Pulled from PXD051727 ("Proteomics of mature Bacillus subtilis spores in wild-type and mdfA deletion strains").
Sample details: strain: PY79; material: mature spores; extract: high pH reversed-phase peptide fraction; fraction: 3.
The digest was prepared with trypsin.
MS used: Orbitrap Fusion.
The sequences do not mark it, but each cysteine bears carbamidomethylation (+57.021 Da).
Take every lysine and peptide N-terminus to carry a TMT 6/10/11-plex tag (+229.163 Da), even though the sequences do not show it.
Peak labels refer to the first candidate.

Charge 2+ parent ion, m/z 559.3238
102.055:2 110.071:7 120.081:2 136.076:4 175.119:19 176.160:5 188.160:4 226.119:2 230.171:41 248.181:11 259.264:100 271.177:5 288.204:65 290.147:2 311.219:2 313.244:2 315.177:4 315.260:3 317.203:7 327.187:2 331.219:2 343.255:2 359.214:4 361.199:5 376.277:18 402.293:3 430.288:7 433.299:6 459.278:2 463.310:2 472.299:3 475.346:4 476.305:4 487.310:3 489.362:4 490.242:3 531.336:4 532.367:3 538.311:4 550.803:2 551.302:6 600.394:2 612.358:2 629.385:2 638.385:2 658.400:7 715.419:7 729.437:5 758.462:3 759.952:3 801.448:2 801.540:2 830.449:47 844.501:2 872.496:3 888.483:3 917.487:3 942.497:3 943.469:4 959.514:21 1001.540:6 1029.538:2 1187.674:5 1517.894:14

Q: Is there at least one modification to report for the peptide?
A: No, none.

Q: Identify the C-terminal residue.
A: The residue is arginine (R).

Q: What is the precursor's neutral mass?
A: Multiplying (m/z − 1.00728) by 2 gives a neutral mass of 1116.633 Da.

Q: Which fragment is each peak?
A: 175.119 y1 +R, 288.204 y2 +I, 801.448 y7, 317.203 b1 +S, 430.288 b2 +L, 658.400 b4 +EV, 715.419 b5 +G, 830.449 b6 +D, 271.177 y2-NH3, 402.293 a2, 531.336 a3, 102.055 imm. E, 230.171 whole tag

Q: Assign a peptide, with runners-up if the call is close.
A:
1. SLEVGDIR (confidence 95%)

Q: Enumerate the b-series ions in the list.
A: b1, b2, b4, b5 and b6.